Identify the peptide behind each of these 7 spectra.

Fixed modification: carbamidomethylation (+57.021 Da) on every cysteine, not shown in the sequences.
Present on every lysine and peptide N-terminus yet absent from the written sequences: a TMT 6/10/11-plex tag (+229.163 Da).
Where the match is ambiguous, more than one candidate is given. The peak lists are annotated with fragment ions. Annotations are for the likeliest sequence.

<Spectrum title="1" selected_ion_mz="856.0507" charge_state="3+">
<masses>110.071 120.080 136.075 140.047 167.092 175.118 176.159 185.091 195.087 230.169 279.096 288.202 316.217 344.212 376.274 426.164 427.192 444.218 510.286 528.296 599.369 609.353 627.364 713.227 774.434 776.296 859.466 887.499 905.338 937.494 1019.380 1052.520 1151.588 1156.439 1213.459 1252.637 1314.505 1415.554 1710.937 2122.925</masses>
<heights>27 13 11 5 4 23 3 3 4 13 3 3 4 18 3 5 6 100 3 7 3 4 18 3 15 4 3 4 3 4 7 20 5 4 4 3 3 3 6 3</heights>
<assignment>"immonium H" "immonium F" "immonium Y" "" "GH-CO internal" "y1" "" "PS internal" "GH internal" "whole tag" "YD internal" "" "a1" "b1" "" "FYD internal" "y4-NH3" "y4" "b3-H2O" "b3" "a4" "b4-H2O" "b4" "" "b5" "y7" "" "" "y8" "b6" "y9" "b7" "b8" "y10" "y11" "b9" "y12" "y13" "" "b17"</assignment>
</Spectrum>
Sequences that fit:
1) NPSVFYDVTTGHNEGCDPGDR - 0.99
Precursor mass error: -3.5 ppm
Explained intensity: 92%
Cleavages seen: 15 of 20
Protein match: Tripeptidyl-peptidase 1 (NEMVEDRAFT_v1g242624, A7S3J9)
Protein's organism: Nematostella vectensis
Residues the ladder does not order: P2-S3, G15-D17, P18-D20

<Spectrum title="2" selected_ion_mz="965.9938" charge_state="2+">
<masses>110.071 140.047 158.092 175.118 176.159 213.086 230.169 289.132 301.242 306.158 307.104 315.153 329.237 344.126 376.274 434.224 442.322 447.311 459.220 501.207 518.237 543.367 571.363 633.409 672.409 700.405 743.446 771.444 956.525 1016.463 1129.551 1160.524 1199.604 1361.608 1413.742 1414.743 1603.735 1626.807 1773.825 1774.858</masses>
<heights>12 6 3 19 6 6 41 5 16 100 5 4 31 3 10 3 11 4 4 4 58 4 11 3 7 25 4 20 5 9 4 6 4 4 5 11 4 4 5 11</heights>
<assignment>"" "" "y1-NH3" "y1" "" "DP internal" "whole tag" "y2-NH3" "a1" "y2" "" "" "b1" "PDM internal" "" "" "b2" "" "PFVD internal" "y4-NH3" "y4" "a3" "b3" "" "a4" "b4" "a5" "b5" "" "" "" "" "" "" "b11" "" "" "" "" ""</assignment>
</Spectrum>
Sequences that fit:
1) VIEEAPSPFVDPDMR - 0.99
Precursor mass error: +1.1 ppm
Explained intensity: 76%
Cleavages seen: 8 of 14
Protein match: Propionyl-CoA carboxylase alpha chain, mitochondrial (NEMVEDRAFT_v1g171935, A7SLP5)
Protein's organism: Nematostella vectensis
Residues the ladder does not order: P6-D11, P12-D13

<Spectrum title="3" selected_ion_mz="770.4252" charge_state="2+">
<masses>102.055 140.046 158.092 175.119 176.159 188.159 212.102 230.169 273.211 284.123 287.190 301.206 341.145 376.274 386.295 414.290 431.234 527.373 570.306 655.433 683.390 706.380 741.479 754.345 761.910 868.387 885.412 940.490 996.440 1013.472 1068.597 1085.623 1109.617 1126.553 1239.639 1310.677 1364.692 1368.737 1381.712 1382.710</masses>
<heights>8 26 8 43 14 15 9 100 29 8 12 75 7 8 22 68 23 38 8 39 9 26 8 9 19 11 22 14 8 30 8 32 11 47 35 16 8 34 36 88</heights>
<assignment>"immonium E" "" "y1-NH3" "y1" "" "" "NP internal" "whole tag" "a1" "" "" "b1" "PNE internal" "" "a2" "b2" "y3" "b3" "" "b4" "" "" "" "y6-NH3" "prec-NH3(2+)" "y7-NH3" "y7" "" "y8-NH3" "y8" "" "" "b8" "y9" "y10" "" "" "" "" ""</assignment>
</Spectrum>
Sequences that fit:
1) AIIQNPNEQQR - 0.99
Precursor mass error: -0.6 ppm
Explained intensity: 64%
Cleavages seen: 6 of 10
Protein match: Peptidase M24 domain-containing protein (NEMVEDRAFT_v1g171629, A7SKM1)
Protein's organism: Nematostella vectensis
Residues the ladder does not order: N5-E8

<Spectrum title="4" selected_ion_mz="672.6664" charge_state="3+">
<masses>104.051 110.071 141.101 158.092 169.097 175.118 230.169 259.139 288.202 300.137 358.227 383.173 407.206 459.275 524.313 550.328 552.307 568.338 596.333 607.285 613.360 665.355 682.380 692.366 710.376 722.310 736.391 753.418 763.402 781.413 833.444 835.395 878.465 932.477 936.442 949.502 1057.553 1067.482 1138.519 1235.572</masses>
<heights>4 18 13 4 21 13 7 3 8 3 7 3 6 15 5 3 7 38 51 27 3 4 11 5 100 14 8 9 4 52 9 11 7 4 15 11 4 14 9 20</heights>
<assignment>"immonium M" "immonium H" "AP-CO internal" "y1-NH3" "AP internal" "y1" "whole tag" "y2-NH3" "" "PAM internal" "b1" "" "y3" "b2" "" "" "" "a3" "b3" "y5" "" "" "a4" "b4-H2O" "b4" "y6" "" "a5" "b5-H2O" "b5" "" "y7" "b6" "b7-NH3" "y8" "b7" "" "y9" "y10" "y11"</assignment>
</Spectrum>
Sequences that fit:
1) QTHNAPAMTLDAEMTR - 0.99
Precursor mass error: +0.3 ppm
Explained intensity: 90%
Cleavages seen: 13 of 15
Protein match: ShKT domain-containing protein (NEMVEDRAFT_v1g239871, A7RPY1)
Protein's organism: Nematostella vectensis
Residues the ladder does not order: A12-E13, M14-T15

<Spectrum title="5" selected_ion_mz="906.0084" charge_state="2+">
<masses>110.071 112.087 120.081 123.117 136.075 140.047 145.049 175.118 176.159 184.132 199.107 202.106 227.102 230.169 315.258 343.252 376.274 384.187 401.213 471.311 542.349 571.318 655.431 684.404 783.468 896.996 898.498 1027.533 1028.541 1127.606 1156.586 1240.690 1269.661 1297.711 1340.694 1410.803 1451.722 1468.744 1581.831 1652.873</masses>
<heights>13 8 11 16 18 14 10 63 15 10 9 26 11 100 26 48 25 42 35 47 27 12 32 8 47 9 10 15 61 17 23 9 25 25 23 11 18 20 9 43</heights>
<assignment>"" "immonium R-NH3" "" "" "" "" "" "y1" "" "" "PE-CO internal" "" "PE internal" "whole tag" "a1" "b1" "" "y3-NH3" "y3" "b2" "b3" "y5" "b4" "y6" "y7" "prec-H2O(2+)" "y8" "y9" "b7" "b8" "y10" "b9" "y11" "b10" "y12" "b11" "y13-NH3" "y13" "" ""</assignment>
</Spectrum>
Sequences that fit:
1) LQAIEEDVLGIPER - 0.99
Precursor mass error: -0.9 ppm
Explained intensity: 79%
Cleavages seen: 12 of 13
Protein match: AAA+ ATPase domain-containing protein (NEMVEDRAFT_v1g59988, A7RV18)
Protein's organism: Nematostella vectensis
Residues the ladder does not order: P12-E13

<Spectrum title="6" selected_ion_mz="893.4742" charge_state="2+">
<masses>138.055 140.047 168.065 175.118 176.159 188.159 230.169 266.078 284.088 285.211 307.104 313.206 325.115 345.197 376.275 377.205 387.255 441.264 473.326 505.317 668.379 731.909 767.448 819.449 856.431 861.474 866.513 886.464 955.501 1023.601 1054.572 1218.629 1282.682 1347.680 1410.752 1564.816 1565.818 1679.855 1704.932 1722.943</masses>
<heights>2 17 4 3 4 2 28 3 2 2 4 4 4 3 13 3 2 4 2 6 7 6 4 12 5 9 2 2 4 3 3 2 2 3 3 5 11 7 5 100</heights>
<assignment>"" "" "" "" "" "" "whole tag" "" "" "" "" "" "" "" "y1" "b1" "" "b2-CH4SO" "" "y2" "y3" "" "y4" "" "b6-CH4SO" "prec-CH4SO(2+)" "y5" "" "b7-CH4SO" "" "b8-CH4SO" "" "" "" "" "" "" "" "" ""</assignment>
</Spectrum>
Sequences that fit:
1) M[+15.9949]QATNEVVYEK - 0.90
Precursor mass error: -2.6 ppm
Explained intensity: 29%
Cleavages seen: 6 of 10
Protein match: U5 small nuclear ribonucleoprotein 200 kDa helicase (NEMVEDRAFT_v1g158557, A7RH22)
Protein's organism: Nematostella vectensis
Residues the ladder does not order: Q2-E6

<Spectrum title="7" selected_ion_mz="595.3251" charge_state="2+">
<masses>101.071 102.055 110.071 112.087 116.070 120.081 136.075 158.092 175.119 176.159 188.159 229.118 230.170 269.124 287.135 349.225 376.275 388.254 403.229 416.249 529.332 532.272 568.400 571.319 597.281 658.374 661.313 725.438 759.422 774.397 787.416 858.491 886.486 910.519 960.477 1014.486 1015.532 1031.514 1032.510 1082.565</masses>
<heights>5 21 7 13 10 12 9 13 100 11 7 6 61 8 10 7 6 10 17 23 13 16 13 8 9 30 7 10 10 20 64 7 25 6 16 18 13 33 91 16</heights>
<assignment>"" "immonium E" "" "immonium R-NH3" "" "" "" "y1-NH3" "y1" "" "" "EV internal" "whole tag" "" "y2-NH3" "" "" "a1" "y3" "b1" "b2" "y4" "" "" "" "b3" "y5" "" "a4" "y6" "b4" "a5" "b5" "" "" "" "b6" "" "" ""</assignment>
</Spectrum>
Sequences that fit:
1) WLEEVER - 0.99
Precursor mass error: +1.2 ppm
Explained intensity: 61%
Cleavages seen: 6 of 6
Protein match: Uncharacterized protein (NEMVEDRAFT_v1g221287, A7T2A4)
Protein's organism: Nematostella vectensis
Residues the ladder does not order: none

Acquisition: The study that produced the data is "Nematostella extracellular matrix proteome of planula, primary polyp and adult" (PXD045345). Organism: Nematostella vectensis. The protein sample was treated with trypsin for digestion. The mass spectrometer used for acquisition was Q Exactive.